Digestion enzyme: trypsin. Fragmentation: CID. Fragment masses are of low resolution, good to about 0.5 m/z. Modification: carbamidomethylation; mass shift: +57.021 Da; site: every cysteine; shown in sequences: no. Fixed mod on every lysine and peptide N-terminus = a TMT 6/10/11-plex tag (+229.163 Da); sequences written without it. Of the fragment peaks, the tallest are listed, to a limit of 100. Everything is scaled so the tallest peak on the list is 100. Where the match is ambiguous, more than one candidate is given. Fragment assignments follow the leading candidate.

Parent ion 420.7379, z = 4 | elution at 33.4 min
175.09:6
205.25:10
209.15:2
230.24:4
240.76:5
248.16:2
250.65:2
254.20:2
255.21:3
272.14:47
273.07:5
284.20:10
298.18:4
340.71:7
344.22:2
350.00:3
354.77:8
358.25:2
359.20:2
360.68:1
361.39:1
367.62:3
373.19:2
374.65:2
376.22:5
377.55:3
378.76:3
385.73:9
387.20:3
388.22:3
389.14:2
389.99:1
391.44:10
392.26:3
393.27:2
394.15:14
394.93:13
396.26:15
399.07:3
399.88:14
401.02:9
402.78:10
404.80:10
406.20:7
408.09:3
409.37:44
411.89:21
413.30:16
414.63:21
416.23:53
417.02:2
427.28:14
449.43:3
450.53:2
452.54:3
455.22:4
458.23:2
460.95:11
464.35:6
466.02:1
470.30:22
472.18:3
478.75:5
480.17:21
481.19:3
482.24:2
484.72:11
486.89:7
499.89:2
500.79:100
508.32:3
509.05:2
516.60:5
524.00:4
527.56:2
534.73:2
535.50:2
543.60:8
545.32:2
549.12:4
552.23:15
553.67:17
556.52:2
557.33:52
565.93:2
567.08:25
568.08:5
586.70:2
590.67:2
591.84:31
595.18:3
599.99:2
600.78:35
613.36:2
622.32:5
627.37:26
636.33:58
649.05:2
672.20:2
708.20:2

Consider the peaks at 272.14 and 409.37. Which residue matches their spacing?
For a gap of 137.23, the match is histidine (H), with residue mass 137.06.

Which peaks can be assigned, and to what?
175.09 y1 +R | 272.14 y2 +P | 409.37 y3 +H | 205.25 y3^2+ | 480.17 y4 +A | 567.08 y5 +S | 284.20 y5^2+ | 414.63 y7^2+ +FL | 427.28 b6^2+ | 500.79 b7^2+ +F | 557.33 b8^2+ +L | 600.78 b9^2+ +S | 636.33 b10^2+ +A | 591.84 b9-H2O^2+ | 627.37 b10-H2O^2+ | 416.23 prec-H2O^4+ | 481.19 y4 M+1 | 568.08 y5 M+1

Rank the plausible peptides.
NRPNAAFLSAHPR, 0.99

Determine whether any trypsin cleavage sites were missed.
Count: 0.

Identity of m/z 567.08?
The peak at m/z 567.08 is assigned to y5, which represents the last 5 residues (SAHPR), charge 1+.